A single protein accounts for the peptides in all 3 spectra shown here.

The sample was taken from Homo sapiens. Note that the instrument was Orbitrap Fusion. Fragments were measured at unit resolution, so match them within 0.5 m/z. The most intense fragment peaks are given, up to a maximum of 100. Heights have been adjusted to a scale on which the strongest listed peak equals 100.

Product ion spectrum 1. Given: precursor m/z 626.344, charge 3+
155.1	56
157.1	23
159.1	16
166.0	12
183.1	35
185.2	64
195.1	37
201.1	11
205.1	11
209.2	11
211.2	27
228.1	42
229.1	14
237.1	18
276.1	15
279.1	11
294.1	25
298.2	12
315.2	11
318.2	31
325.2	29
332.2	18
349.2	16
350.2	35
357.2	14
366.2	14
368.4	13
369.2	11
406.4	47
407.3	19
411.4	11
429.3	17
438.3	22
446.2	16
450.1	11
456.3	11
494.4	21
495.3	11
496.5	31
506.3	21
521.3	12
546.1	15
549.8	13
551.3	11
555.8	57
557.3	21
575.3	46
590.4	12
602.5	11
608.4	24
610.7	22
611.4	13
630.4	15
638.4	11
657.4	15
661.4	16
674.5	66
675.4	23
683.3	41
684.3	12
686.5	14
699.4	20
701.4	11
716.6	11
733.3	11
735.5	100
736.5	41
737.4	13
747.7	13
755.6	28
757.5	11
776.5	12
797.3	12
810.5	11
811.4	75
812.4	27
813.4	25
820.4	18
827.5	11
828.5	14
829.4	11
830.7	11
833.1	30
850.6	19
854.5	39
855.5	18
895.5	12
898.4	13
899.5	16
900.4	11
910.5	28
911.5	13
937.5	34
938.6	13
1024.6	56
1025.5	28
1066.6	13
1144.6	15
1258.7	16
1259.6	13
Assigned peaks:
- 811.4: y6
- 674.5: y5
- 185.2: a2
- 555.8: y14^3
- 155.1: y1
- 406.4: y6^2
- 575.3: y4
- 350.2: b3
- 318.2: y2
- 833.1: y14^2
- 910.5: y7
- 812.4: y6 iso1
- 675.4: y5 iso1
- 506.3: b5
- 557.3: y4-H2O
- 820.4: b8
- 332.2: b3-H2O
- 446.2: y3
- 1258.7: y10
- 1144.6: y9
- 657.4: y5-NH3
- 686.5: y11^2
- 1259.6: y10 iso1
- 1066.6: b10
- 911.5: y7 iso1
- 733.3: b7
- 602.5: b11^2
- 716.6: b13^2
Match: VIHGVINSFVHVEQYK(+8)
Posterior probability: 99%

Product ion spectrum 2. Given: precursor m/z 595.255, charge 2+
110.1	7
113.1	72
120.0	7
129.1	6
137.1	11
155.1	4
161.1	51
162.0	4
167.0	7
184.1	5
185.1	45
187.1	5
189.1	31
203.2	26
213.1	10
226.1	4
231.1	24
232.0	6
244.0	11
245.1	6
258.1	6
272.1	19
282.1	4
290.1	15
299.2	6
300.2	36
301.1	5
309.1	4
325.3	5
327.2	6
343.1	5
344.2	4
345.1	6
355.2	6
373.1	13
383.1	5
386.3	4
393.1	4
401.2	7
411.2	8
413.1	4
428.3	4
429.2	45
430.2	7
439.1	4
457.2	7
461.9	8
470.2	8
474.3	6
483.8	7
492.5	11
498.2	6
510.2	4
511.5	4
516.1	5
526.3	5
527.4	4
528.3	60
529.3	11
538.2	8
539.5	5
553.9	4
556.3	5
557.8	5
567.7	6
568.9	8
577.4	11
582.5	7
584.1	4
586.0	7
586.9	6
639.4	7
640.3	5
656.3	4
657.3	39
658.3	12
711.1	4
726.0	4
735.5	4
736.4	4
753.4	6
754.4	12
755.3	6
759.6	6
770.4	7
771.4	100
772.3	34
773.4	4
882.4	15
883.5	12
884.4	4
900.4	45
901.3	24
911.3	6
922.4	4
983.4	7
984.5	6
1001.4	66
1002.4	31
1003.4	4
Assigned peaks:
- 771.4: y6
- 1001.4: y8
- 528.3: y4
- 161.1: a2
- 185.1: y1
- 900.4: y7
- 429.2: y3
- 657.3: y5
- 300.2: y2
- 772.3: y6 iso1
- 189.1: b2
- 1002.4: y8 iso1
- 901.3: y7 iso1
- 272.1: b3-H2O
- 290.1: b3
- 882.4: y7-H2O
- 754.4: y6-NH3
- 658.3: y5 iso1
- 529.3: y4 iso1
- 411.2: y3-H2O
- 401.2: b4-H2O
- 639.4: y5-H2O
- 430.2: y3 iso1
- 753.4: y6-H2O
- 755.3: y6-NH3 iso1
- 516.1: b5-NH3
Match: GMTENEVEDR(+10)
Posterior probability: 99%

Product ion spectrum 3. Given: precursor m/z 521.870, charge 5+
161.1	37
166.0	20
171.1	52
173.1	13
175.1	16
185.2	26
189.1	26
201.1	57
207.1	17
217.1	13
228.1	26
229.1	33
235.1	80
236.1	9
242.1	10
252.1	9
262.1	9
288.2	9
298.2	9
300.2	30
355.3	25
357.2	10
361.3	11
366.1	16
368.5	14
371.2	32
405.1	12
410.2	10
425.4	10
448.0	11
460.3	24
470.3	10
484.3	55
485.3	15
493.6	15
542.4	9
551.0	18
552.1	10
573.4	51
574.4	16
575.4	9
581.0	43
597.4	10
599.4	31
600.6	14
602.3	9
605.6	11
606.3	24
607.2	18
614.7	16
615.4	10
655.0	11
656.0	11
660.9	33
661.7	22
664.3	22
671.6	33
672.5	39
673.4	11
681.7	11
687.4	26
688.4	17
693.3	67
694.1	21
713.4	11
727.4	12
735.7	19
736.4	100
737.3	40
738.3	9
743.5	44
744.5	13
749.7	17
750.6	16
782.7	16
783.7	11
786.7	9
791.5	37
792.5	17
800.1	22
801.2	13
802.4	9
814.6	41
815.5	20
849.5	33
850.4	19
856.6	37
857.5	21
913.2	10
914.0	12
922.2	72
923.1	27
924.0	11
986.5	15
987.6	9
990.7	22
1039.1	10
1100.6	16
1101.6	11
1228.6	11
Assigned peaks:
- 736.4: y6
- 922.2: y15^2
- 693.3: y17^3
- 484.3: y4
- 171.1: b2
- 737.3: y6 iso1
- 856.6: y14^2
- 849.5: y7
- 671.6: y11^2
- 660.9: y16^3
- 599.4: y5
- 300.2: y5^2
- 185.2: y1
- 355.3: y3
- 800.1: y13^2
- 990.7: y16^2
- 850.4: y7 iso1
- 1100.6: y9
- 986.5: y8
- 485.3: y4 iso1
- 1101.6: y9 iso1
- 1228.6: y10
- 448.0: b9^2 or y11^3
- 1039.1: y17^2
- 425.4: y7^2
- 298.2: y2
- 987.6: y8 iso1
Match: AVSTGLPHMIQELQNHIHDEGLR(+10)
Posterior probability: 99%

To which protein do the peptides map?
Cullin-2 (CUL2, Q13617).

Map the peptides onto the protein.
VIHGVINSFVHVEQYK (180-195), AVSTGLPHMIQELQNHIHDEGLR (303-325), GMTENEVEDR (405-414).

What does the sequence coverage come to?
A total of 49 of 745 residues (7%).